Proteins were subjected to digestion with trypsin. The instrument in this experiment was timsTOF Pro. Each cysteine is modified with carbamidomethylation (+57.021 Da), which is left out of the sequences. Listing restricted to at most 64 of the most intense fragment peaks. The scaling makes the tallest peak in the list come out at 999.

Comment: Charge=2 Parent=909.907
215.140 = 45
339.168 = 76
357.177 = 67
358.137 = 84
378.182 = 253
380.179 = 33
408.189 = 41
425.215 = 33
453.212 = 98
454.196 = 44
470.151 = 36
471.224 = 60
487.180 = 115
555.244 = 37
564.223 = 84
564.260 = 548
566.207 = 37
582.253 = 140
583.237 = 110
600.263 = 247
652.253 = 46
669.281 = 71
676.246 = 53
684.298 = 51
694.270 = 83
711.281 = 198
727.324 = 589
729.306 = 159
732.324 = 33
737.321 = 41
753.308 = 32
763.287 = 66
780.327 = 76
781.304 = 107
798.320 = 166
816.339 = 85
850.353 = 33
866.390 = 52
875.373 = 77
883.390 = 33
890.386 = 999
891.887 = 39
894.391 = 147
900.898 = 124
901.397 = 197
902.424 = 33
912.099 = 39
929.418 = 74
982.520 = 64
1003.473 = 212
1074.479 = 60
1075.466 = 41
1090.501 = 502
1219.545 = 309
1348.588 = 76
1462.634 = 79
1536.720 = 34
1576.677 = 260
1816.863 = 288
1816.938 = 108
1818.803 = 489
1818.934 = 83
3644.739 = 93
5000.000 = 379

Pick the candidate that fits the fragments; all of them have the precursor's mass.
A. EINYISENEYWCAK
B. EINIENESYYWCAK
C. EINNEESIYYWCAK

Selected: C, EINNEESIYYWCAK.

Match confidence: 0.99
Marked peaks: y3 = 378.182, y4 = 564.260, y5 = 727.324, y6 = 890.386, y7 = 1003.473, y8 = 1090.501, y9 = 1219.545, y10 = 1348.588, y11 = 1462.634, y12 = 1576.677, b3 = 357.177, b4 = 471.224, b5 = 600.263, b6 = 729.306, b7 = 816.339, b8 = 929.418, y12-NH3^2+ = 780.327, b3-H2O = 339.168, b4-H2O = 453.212, b4-NH3 = 454.196, b5-H2O = 582.253, b5-NH3 = 583.237, b7-H2O = 798.320, b9-H2O = 1074.479, b9-NH3 = 1075.466, a2 = 215.140, precursor-H2O^2+ = 900.898, precursor-NH3^2+ = 901.397, precursor = 1818.803, int NNE = 358.137, int NNEE = 487.180